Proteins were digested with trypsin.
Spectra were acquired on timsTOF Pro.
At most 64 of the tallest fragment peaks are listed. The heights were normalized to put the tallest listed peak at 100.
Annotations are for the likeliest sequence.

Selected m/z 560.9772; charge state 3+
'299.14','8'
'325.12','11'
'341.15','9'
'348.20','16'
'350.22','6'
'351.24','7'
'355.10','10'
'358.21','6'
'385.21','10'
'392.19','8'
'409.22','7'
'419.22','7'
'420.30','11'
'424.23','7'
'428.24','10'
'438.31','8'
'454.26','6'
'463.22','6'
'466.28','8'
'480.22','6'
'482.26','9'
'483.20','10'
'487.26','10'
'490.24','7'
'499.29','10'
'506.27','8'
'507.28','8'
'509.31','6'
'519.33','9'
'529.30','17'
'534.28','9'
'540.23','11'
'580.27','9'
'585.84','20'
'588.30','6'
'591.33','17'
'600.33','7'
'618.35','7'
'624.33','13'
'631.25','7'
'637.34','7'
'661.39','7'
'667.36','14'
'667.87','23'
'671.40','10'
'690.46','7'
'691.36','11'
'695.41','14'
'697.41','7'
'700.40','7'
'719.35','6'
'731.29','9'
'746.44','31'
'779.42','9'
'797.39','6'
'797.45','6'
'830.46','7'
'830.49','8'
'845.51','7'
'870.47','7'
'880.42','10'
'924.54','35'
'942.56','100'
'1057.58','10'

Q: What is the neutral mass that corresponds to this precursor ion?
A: M = (m/z − 1.00728) × 3 = 1679.910 Da.

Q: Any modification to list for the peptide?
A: No, none to report.

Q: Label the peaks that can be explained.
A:
y5: 618.35
y6 +K: 746.44
y7 +V: 845.51
y8 +P: 942.56
y9 +D: 1057.58
y9^2+: 529.30
y10^2+ +I: 585.84
y11^2+ +Y: 667.36
y13^2+ +FI: 797.45
b3 +SFI: 348.20
b5 +YI: 624.33
y3-18: 358.21
y4-18: 487.26
y5-18: 600.33
y8-18: 924.54
internal PVKI: 438.31
internal KIEQ: 499.29
internal PVKIEQ: 695.41

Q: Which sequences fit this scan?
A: SFIYIDPVKIEQTK
P(correct): 99%

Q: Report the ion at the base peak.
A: m/z: 942.56 | Ion: y8 | Description: the last 8 residues (PVKIEQTK), charge 1+

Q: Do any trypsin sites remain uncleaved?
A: 1: after K9.

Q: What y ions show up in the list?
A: y5, y6, y7, y8, y9, y10, y11 and y13.

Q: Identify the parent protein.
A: Alpha-2-macroglobulin-like (LOC110507159, A0A8C7UWG2, Oncorhynchus mykiss), residues 1065 to 1078 (other genes whose proteins hold it: 1).